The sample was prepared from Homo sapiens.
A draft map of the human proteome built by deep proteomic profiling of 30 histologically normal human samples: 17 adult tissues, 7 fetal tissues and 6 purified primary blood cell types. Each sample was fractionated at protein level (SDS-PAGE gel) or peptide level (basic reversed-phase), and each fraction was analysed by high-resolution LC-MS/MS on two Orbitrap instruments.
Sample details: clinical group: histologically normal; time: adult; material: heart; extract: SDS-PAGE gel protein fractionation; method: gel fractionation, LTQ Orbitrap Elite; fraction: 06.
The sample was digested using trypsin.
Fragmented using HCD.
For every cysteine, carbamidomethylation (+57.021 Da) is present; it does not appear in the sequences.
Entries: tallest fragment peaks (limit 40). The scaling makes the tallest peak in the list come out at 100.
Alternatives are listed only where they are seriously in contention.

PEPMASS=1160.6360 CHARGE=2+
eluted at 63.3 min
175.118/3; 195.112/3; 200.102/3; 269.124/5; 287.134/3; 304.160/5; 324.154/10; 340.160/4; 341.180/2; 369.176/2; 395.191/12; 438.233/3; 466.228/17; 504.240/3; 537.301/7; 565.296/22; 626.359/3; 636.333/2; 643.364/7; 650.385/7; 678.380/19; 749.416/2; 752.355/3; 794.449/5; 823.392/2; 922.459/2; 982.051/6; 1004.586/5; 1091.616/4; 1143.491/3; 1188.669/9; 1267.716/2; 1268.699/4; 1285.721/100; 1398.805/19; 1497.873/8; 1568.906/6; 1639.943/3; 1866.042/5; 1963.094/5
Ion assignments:
175.118,y1
626.359,y6
794.449,y8
1004.586,y10
1091.616,y11
1188.669,y12
1285.721,y13
643.364,y13(2+)
1398.805,y14
1497.873,y15
1568.906,y16
1639.943,y17
1866.042,y19
1963.094,y20
982.051,y20(2+)
200.102,b2
287.134,b3
752.355,b8
823.392,b9
922.459,b10
1267.716,y13-H2O
1268.699,y13-NH3
269.124,b3-H2O
340.160,b4-H2O
195.112,internal-PP
324.154,internal-PPE
369.176,internal-PEAA
395.191,internal-APPE
466.228,internal-PPEAA
565.296,internal-PPEAAV
Putative peptide: AQSAPPEAAVLPPSPLPAPVASPR
Confidence: 99%
Alternative assignments: nothing close
Modifications: none
Precursor mass error: -0.5 ppm
Protein's organism: Homo sapiens
Residues whose order the peaks leave open: A1-Q2, P6-E7, P15-L16, P17-A18, P19-P23